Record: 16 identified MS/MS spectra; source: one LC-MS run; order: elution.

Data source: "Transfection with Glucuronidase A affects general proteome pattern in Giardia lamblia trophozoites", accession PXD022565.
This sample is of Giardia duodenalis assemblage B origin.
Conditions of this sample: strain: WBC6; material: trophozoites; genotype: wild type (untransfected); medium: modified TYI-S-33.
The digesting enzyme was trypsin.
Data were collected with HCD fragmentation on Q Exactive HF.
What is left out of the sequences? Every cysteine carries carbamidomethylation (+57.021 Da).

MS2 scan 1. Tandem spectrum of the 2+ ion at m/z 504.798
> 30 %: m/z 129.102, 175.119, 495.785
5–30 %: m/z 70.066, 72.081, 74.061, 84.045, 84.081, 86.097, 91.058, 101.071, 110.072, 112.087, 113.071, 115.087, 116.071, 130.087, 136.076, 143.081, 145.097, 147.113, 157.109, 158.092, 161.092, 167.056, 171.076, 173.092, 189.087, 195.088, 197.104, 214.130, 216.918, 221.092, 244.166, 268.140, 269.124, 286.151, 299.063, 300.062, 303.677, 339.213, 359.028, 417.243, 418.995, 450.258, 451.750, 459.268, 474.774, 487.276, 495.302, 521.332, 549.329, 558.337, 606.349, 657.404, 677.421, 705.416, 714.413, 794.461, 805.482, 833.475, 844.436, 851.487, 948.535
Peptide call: RGHVVGVQR at M+1
Estimated probability: 99%
Lower-ranked matches: none
Modifications: none | Intensity explained: 58% | Protein match: SSU ribosomal protein S18P (QR46_4180, A0A132NPD0) | Residues: 154-162
Annotation: imm V = 72.081 | imm Q-NH3 = 84.045 | imm Q = 101.071 | imm H = 110.072 | imm R-NH3 = 112.087 | y_1-H2O = 157.109 | y_1-NH3 = 158.092 | y_1 = 175.119 | int. GH = 195.088 | b_2-NH3 = 197.104 | b_2 = 214.130 | y_2-NH3 = 286.151 | b_6++ = 303.677 | b_8++ = 417.243 | b_4 = 450.258 | y_4 = 459.268 | parent-NH3++ = 495.785 | a_5 = 521.332 | b_5 = 549.329 | y_5 = 558.337 | b_6 = 606.349 | y_6 = 657.404 | a_7 = 677.421 | b_7 = 705.416 | y_7 = 794.461 | a_8 = 805.482 | b_8 = 833.475 | y_8 = 851.487

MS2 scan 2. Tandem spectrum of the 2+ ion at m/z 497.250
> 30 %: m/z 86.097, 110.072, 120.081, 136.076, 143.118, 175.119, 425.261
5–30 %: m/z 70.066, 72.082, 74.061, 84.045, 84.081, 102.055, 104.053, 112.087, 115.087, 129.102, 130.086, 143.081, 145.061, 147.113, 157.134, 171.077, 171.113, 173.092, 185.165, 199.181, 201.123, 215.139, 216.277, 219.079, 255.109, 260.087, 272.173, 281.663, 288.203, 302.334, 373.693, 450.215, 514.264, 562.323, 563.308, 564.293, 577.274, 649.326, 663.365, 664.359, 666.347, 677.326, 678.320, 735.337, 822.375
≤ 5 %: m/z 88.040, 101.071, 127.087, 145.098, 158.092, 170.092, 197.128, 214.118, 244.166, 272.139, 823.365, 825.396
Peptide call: GLSGDLGSMR at M+1
Estimated probability: 99%
Lower-ranked matches: none
Modifications: none | Intensity explained: 33%
Annotation: imm L/I = 86.097 | imm D = 88.040 | imm M = 104.053 | imm R-NH3 = 112.087 | a_2 = 143.118 | y_1-NH3 = 158.092 | b_2 = 171.113 | y_1 = 175.119 | int. SGD = 260.087 | y_4 = 450.215 | y_5 = 563.308 | y_6 = 678.320 | y_7 = 735.337 | y_8 = 822.375

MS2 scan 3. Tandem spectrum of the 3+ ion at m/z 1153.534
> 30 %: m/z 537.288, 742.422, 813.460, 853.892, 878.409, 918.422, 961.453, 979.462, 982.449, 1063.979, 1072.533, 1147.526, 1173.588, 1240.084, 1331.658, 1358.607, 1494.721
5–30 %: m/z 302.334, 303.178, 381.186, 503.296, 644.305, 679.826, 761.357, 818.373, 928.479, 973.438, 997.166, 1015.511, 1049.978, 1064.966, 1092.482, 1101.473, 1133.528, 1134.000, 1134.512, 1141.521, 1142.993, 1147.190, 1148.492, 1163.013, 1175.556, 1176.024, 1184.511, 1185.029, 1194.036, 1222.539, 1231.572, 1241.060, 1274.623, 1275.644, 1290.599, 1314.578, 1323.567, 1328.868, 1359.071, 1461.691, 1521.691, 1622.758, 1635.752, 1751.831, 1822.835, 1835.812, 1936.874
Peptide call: TAAHRPEDTPGPGAYNAEQYGTTGSDAPAASLAGR at M+1
Estimated probability: 99%
Lower-ranked matches: none
Modifications: none | Intensity explained: 85%
Annotation: y_3 = 303.178 | b_4 = 381.186 | y_5 = 503.296 | b_5 = 537.288 | b_13++ = 644.305 | b_14++ = 679.826 | y_8 = 742.422 | b_15++ = 761.357 | y_9 = 813.460 | b_16++ = 818.373 | b_17++ = 853.892 | b_8 = 878.409 | b_18++ = 918.422 | y_10 = 928.479 | b_9-H2O = 961.453 | b_19-H2O++ = 973.438 | b_9 = 979.462 | b_19++ = 982.449 | y_11 = 1015.511 | b_20++ = 1063.979 | y_12 = 1072.533 | b_21++ = 1092.482 | b_11 = 1133.528 | b_22-H2O++ = 1134.000 | b_22-NH3++ = 1134.512 | b_22++ = 1142.993 | parent-H2O+++ = 1147.190 | parent-NH3+++ = 1147.526 | y_13 = 1173.588 | b_23-H2O++ = 1184.511 | b_23-NH3++ = 1185.029 | y_26-NH3++ = 1231.572 | y_26++ = 1240.084 | y_14 = 1274.623 | y_27++ = 1290.599 | b_26-NH3++ = 1314.578 | y_15 = 1331.658 | b_27++ = 1358.607 | y_16 = 1494.721 | b_15 = 1521.691 | y_17 = 1622.758 | b_16 = 1635.752 | y_18 = 1751.831 | y_19 = 1822.835 | b_18 = 1835.812 | y_20 = 1936.874

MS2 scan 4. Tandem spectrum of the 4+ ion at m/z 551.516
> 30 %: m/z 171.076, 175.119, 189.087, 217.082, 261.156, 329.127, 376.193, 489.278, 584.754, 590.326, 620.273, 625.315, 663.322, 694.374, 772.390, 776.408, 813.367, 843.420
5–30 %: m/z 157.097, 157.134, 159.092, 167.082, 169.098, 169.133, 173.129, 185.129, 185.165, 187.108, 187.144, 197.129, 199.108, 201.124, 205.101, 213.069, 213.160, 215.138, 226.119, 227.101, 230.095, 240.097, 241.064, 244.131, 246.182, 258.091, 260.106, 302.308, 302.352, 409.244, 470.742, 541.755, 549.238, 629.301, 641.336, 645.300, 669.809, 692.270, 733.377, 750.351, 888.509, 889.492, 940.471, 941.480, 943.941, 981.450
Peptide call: LEDSHHYSQAAVLCTLGSGR at M+2
Estimated probability: 90%
Lower-ranked matches: none
Modifications: only the fixed ones | Intensity explained: 23%
Annotation: y_1 = 175.119 | a_2 = 215.138 | y_4 = 376.193 | y_5 = 489.278 | b_9++ = 549.238 | b_10++ = 584.754 | y_6 = 590.326 | b_11++ = 620.273 | b_12++ = 669.809 | y_7 = 750.351

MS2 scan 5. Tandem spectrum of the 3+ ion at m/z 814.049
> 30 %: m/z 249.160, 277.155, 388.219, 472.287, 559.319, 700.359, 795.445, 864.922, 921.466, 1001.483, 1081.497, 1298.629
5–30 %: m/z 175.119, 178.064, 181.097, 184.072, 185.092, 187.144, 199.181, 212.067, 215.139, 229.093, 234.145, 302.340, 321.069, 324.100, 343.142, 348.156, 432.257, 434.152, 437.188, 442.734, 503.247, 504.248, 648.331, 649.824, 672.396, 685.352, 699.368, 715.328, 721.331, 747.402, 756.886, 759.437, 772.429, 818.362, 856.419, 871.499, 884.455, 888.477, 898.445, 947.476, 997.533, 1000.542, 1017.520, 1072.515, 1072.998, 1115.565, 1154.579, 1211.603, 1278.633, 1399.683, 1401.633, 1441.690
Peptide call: IYCCLTDLTSGHEESISPLSR at M+2
Estimated probability: 99%
Lower-ranked matches: none
Modifications: only the fixed ones | Intensity explained: 53%
Annotation: y_1 = 175.119 | int. SP = 185.092 | int. LT-CO = 187.144 | int. LT = 215.139 | a_2 = 249.160 | b_2 = 277.155 | int. CC = 321.069 | int. YC = 324.100 | int. CCL = 434.152 | b_3 = 437.188 | y_4 = 472.287 | y_5 = 559.319 | y_12++ = 649.824 | y_19+++ = 721.331 | y_14++ = 756.886 | y_7 = 759.437 | y_16++ = 864.922 | y_8 = 888.477 | y_17++ = 921.466 | y_18++ = 1001.483 | y_9 = 1017.520 | y_19++ = 1081.497 | y_10 = 1154.579 | y_11 = 1211.603 | y_12 = 1298.629 | y_13 = 1399.683

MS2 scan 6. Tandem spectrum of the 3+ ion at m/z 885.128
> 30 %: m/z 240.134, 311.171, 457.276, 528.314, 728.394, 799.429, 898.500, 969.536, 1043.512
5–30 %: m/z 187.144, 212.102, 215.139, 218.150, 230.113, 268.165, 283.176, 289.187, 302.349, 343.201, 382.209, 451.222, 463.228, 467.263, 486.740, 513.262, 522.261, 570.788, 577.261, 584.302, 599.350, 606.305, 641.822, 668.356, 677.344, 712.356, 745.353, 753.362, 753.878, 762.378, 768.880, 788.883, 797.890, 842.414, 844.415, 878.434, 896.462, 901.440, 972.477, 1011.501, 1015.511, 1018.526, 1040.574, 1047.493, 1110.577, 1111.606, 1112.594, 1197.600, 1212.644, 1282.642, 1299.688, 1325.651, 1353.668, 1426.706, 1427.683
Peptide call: RMASMPAVGAAPAAASTAAAVAEAAPAAAK at M+1
Estimated probability: 99%
Lower-ranked matches: none
Modifications: none | Intensity explained: 78%
Annotation: int. AAS-H2O = 212.102 | y_2 = 218.150 | int. AAS = 230.113 | int. AAP = 240.134 | int. PAV = 268.165 | y_3 = 289.187 | int. AAPA = 311.171 | y_4-NH3 = 343.201 | b_9++ = 451.222 | y_5 = 457.276 | int. PAVGAA = 467.263 | b_10++ = 486.740 | b_11++ = 522.261 | y_6 = 528.314 | b_12++ = 570.788 | b_5 = 577.261 | y_7 = 599.350 | b_13++ = 606.305 | b_14++ = 641.822 | b_15++ = 677.344 | y_8 = 728.394 | b_7 = 745.353 | b_17-H2O++ = 762.378 | b_18-H2O++ = 797.890 | y_9 = 799.429 | b_19++ = 842.414 | b_8 = 844.415 | y_22-NH3++ = 896.462 | y_10 = 898.500 | b_9 = 901.440 | y_11 = 969.536 | b_10 = 972.477 | a_11 = 1015.511 | y_12 = 1040.574 | b_11 = 1043.512 | y_13 = 1111.606 | y_14 = 1212.644 | b_14 = 1282.642 | y_15 = 1299.688 | b_15 = 1353.668

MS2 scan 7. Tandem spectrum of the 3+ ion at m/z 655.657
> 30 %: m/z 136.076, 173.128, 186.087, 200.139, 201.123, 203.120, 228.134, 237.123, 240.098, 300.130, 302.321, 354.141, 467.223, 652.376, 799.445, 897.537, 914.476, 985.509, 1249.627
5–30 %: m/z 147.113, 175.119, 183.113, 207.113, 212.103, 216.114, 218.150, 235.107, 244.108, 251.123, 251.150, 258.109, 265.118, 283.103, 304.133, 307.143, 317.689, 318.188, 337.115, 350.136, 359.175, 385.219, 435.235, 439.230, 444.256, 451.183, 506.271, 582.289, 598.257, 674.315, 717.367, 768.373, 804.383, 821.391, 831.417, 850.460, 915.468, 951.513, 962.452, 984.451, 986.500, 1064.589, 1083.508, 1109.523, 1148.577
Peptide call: EQNLMVTYADFPSHLAK at M+1
Estimated probability: 99%
Lower-ranked matches: none
Modifications: none | Intensity explained: 57% | Protein match: Spindle assembly abnormal protein 6 N-terminal domain-containing protein (QR46_3064, A0A132NSI5) | Residues: 87-103
Annotation: imm Y = 136.076 | y_1 = 147.113 | y_2-H2O = 200.139 | y_2-NH3 = 201.123 | int. YA-CO = 207.113 | y_2 = 218.150 | int. NL = 228.134 | int. YA = 235.107 | int. TY-CO = 237.123 | b_2-H2O = 240.098 | int. HL = 251.150 | b_2 = 258.109 | int. TY = 265.118 | y_6-H2O++ = 317.689 | y_6-H2O++ 13C = 318.188 | int. YAD = 350.136 | b_3-H2O = 354.141 | int. NLM = 359.175 | int. PSHL = 435.235 | int. TYAD = 451.183 | b_4-H2O = 467.223 | int. PSHLA = 506.271 | y_6 = 652.376 | y_7 = 799.445 | y_8 = 914.476 | y_9 = 985.509 | y_10 = 1148.577 | y_11 = 1249.627

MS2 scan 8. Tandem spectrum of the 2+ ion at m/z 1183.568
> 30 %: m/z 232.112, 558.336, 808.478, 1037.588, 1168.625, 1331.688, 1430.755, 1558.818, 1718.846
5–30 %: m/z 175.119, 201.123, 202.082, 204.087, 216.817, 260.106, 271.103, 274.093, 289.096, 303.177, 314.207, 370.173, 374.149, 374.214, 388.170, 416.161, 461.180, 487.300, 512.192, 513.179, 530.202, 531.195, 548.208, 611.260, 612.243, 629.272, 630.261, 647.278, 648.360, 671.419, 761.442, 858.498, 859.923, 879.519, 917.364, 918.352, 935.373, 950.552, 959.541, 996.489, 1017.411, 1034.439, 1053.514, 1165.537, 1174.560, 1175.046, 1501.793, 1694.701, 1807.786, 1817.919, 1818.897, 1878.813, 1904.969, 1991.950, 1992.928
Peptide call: CVNSSVCGAVYMSAAHIALAQR at M+1
Estimated probability: 99%
Lower-ranked matches: none
Modifications: only the fixed ones | Intensity explained: 81%
Annotation: y_1 = 175.119 | int. NS = 202.082 | a_2 = 232.112 | b_2 = 260.106 | int. CGA = 289.096 | y_2 = 303.177 | b_3 = 374.149 | y_3 = 374.214 | b_4 = 461.180 | y_4 = 487.300 | b_5-H2O = 530.202 | b_5 = 548.208 | y_5 = 558.336 | b_6-H2O = 629.272 | b_6-NH3 = 630.261 | b_6 = 647.278 | y_6 = 671.419 | y_7 = 808.478 | y_16++ = 859.923 | y_8 = 879.519 | b_9-H2O = 917.364 | b_9-NH3 = 918.352 | b_9 = 935.373 | y_9 = 950.552 | y_19++ = 996.489 | b_10-NH3 = 1017.411 | b_10 = 1034.439 | y_10 = 1037.588 | y_20++ = 1053.514 | y_11 = 1168.625 | parent-NH3++ = 1174.560 | y_12 = 1331.688 | y_13 = 1430.755 | y_14 = 1501.793 | y_15 = 1558.818 | b_16 = 1694.701 | y_16 = 1718.846 | b_17 = 1807.786 | y_17 = 1817.919 | b_18 = 1878.813

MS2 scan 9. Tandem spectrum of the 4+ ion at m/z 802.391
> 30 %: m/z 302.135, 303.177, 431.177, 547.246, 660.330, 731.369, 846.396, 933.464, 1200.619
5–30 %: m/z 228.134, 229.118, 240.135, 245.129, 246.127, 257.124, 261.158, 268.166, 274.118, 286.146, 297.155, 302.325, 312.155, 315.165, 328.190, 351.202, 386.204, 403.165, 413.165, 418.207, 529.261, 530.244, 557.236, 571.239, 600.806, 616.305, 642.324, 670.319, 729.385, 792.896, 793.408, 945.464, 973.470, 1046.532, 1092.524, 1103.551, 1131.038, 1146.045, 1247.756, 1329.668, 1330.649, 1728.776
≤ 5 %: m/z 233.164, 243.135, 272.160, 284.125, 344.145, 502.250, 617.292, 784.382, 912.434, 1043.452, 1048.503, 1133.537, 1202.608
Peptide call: SDVEVSALNPNIHTPHDSSIFVDAIEDQR at M+1
Estimated probability: 90%
Lower-ranked matches: none
Modifications: none | Intensity explained: 53%
Annotation: int. LN = 228.134 | int. VE = 229.118 | int. IF-CO = 233.164 | int. IE = 243.135 | int. IF = 261.158 | int. SAL = 272.160 | b_3-H2O = 284.125 | b_3 = 302.135 | y_2 = 303.177 | int. DVE = 344.145 | int. SALN = 386.204 | b_4-H2O = 413.165 | y_3 = 418.207 | b_4 = 431.177 | a_5 = 502.250 | b_5 = 530.244 | y_4 = 547.246 | y_5-H2O = 642.324 | y_5 = 660.330 | y_6 = 731.369 | y_7 = 846.396 | y_8 = 945.464 | b_20-H2O++ = 1048.503 | y_9 = 1092.524 | b_21++ = 1131.038 | y_20++ = 1146.045

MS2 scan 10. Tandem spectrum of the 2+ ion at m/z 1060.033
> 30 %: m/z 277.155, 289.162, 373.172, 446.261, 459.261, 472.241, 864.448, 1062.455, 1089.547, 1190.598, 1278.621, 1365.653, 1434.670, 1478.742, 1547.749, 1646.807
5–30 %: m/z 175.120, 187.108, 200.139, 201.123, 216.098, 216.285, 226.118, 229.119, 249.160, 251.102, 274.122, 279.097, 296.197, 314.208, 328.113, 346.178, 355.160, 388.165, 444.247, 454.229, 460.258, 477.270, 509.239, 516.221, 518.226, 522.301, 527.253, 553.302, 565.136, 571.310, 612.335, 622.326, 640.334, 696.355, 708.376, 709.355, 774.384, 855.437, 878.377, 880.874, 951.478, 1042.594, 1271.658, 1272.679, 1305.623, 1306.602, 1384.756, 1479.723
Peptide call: GSVEVVLEDTPHFGETVFR at M+1
Estimated probability: 99%
Lower-ranked matches: none
Modifications: none | Intensity explained: 35%
Annotation: y_1 = 175.120 | b_3-H2O = 226.118 | b_4-H2O = 355.160 | b_4 = 373.172 | a_5 = 444.247 | b_5-H2O = 454.229 | b_5 = 472.241 | y_4 = 522.301 | b_6-H2O = 553.302 | b_6 = 571.310 | y_6 = 708.376 | y_13++ = 774.384 | y_7 = 855.437 | y_15-H2O++ = 864.448 | y_9 = 1089.547 | y_10 = 1190.598 | y_11 = 1305.623 | y_12 = 1434.670 | y_13 = 1547.749 | y_14 = 1646.807

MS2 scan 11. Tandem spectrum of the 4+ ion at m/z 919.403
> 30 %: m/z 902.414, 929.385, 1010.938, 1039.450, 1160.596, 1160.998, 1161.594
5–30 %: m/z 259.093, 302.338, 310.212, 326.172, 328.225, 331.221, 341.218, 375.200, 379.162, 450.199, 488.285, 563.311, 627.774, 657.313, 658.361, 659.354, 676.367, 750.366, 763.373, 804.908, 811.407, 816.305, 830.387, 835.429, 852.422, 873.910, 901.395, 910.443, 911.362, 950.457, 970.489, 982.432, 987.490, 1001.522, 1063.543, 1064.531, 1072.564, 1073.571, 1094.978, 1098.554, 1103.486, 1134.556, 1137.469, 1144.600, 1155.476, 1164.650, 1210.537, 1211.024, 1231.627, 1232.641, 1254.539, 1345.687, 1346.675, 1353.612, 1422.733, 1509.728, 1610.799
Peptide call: EEYPHCIPEVVDQGGCGSCWAFSSVATFGDRR at M+1
Estimated probability: 90%
Lower-ranked matches: none
Modifications: only the fixed ones | Intensity explained: 41%
Annotation: b_2 = 259.093 | int. PEV = 326.172 | y_2 = 331.221 | b_10++ = 627.774 | y_13++ = 750.366 | b_6 = 816.305 | y_14++ = 830.387 | y_15++ = 873.910 | y_16++ = 902.414 | b_7-H2O = 911.362 | b_7 = 929.385 | y_17++ = 982.432 | y_18++ = 1010.938 | y_19++ = 1039.450 | y_20-NH3++ = 1094.978 | y_20++ = 1103.486 | b_9-H2O = 1137.469 | b_9 = 1155.476 | y_21++ = 1160.998 | y_22++ = 1210.537 | b_10 = 1254.539 | b_11 = 1353.612

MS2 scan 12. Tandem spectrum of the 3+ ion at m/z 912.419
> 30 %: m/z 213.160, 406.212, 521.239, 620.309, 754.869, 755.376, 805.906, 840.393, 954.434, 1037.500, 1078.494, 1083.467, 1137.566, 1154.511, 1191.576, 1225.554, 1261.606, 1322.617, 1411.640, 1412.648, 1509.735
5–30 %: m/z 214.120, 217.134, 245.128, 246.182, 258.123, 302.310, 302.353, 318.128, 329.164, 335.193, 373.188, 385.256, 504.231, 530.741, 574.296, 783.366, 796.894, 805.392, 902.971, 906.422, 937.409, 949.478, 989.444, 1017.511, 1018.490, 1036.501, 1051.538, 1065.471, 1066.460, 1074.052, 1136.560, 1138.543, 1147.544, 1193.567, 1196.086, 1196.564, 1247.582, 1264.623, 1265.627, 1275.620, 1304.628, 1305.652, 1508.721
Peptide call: KQNEYGWTALMWAAENGYVDCVK at M+2
Estimated probability: 99%
Lower-ranked matches: none
Modifications: only the fixed ones | Intensity explained: 49%
Annotation: y_2 = 246.182 | int. WA = 258.123 | int. MW = 318.128 | y_3 = 406.212 | b_8++ = 504.231 | y_4 = 521.239 | b_9-H2O++ = 530.741 | y_5 = 620.309 | y_6 = 783.366 | y_7 = 840.393 | b_7 = 906.422 | y_8-NH3 = 937.409 | y_8 = 954.434 | b_8-H2O = 989.444 | y_9-H2O = 1065.471 | y_9-NH3 = 1066.460 | b_9 = 1078.494 | y_9 = 1083.467 | y_10 = 1154.511 | b_10 = 1191.576 | y_11 = 1225.554 | b_11 = 1322.617 | y_12 = 1411.640 | y_12 13C = 1412.648

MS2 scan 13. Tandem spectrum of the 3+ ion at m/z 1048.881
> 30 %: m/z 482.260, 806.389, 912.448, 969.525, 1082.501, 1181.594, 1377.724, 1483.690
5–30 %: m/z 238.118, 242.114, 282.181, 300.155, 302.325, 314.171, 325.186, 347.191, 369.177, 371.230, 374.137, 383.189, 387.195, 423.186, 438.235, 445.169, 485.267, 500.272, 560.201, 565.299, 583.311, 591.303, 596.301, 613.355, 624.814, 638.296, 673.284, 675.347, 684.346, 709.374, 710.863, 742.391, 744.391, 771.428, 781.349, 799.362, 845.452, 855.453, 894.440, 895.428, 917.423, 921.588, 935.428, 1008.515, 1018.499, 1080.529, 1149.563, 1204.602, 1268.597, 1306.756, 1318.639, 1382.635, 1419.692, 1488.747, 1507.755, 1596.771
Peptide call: EPVDMNILPASVTASIQPVPDPTPDVIAEK at M+1
Estimated probability: 90%
Lower-ranked matches: none
Modifications: none | Intensity explained: 42%
Annotation: int. LPA = 282.181 | int. IAE = 314.171 | int. QPV = 325.186 | y_3 = 347.191 | b_4-H2O = 423.186 | y_9++ = 485.267 | y_11++ = 591.303 | y_14-H2O++ = 744.391 | y_7 = 771.428 | b_7-H2O = 781.349 | b_7 = 799.362 | y_8-NH3 = 855.453 | b_8-H2O = 894.440 | b_8-NH3 = 895.428 | b_8 = 912.448 | y_9 = 969.525 | b_10 = 1080.529 | b_11-H2O = 1149.563 | y_11 = 1181.594 | y_13 = 1377.724 | y_14-NH3 = 1488.747 | b_15-H2O = 1507.755

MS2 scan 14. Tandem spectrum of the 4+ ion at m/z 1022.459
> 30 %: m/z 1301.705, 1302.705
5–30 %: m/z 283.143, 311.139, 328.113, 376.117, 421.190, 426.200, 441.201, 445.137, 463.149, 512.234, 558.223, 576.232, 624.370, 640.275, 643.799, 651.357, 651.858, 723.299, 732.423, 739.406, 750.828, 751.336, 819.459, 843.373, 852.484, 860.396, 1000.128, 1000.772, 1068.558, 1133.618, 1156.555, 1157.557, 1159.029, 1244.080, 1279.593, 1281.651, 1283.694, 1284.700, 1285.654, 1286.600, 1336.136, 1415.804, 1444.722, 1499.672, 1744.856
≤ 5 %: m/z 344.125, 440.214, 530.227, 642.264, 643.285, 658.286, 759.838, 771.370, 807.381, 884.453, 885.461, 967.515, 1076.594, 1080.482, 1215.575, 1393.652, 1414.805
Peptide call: DMESLFYSNPDDLAGLGCVCHMQYNVTDIDFTTKK at M+2
Estimated probability: 95%
Lower-ranked matches: none
Modifications: only the fixed ones | Intensity explained: 33%
Annotation: int. PDD = 328.113 | b_3 = 376.117 | int. PDDL = 441.201 | b_4-H2O = 445.137 | b_4 = 463.149 | int. PDDLA = 512.234 | b_5-H2O = 558.223 | b_5 = 576.232 | y_5 = 624.370 | b_6 = 723.299 | y_6 = 739.406 | y_7 = 852.484 | y_8 = 967.515 | y_26+++ = 1000.128 | y_9 = 1068.558 | y_19++ = 1159.029 | y_20++ = 1215.575 | y_21++ = 1244.080 | y_22++ = 1279.593 | y_11 = 1281.651 | y_23++ = 1336.136 | y_24++ = 1393.652 | y_12 = 1444.722 | y_26++ = 1499.672

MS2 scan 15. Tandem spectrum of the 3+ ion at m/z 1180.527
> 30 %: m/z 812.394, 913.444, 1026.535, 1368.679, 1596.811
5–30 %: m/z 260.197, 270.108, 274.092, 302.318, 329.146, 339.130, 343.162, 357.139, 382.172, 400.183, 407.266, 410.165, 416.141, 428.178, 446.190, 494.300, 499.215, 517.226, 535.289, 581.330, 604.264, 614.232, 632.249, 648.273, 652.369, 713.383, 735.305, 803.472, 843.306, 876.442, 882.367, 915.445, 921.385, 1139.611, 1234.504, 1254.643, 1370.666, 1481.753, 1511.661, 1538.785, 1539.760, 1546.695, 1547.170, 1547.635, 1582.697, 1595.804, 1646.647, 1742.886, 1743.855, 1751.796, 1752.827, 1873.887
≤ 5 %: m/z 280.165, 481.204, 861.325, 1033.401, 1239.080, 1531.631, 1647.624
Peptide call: ETGSAADNDAESKSEGDMFGGLNDLITCASSFIK at M+2
Estimated probability: 99%
Lower-ranked matches: none
Modifications: only the fixed ones | Intensity explained: 70%
Annotation: y_2 = 260.197 | b_3-H2O = 270.108 | int. LND = 343.162 | b_4-H2O = 357.139 | int. GLND = 400.183 | y_3 = 407.266 | int. ADND = 416.141 | b_5-H2O = 428.178 | b_5 = 446.190 | y_4 = 494.300 | b_6-H2O = 499.215 | b_6 = 517.226 | y_5 = 581.330 | b_7-H2O = 614.232 | b_7 = 632.249 | y_6 = 652.369 | y_7 = 812.394 | b_9-H2O = 843.306 | b_9 = 861.325 | y_8 = 913.444 | y_9 = 1026.535 | y_10 = 1139.611 | y_23++ = 1239.080 | y_11 = 1254.643 | y_12 = 1368.679 | y_13 = 1481.753 | b_16-H2O = 1531.631 | y_14 = 1538.785 | y_29++ = 1546.695 | y_15 = 1595.804 | y_15 13C = 1596.811 | b_17-H2O = 1646.647 | b_17-NH3 = 1647.624 | y_16 = 1742.886 | y_17 = 1873.887

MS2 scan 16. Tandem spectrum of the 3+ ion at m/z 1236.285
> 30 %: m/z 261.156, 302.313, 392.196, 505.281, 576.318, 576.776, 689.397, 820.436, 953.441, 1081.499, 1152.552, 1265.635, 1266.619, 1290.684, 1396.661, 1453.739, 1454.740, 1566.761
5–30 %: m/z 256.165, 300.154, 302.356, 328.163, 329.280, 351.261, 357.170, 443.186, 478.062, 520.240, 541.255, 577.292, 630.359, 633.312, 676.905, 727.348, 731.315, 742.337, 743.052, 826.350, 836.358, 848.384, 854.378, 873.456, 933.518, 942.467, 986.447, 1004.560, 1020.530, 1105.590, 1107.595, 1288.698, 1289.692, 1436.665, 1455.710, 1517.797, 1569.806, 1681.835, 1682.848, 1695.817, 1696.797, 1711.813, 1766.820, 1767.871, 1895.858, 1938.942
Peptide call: AAIAGDSHMVQALMGLEAGAQDLYGQTALMLAIMNK at M+3
Estimated probability: 95%
Lower-ranked matches: none
Modifications: none | Intensity explained: 67%
Annotation: b_3 = 256.165 | y_2 = 261.156 | int. GLE = 300.154 | y_3 = 392.196 | y_4 = 505.281 | int. QDLY = 520.240 | b_11++ = 541.255 | y_5 = 576.318 | b_12++ = 576.776 | b_13++ = 633.312 | y_6 = 689.397 | b_15++ = 727.348 | y_7 = 820.436 | b_9-H2O = 836.358 | b_9 = 854.378 | y_8 = 933.518 | b_10 = 953.441 | y_9 = 1004.560 | b_11 = 1081.499 | y_10 = 1105.590 | b_12 = 1152.552 | b_13 = 1265.635 | y_12 = 1290.684 | b_14 = 1396.661 | b_15-NH3 = 1436.665 | y_13 = 1453.739 | y_13 13C = 1454.740 | b_16 = 1566.761 | y_15 = 1681.835 | y_15 13C = 1682.848 | b_17 = 1695.817 | b_18 = 1766.820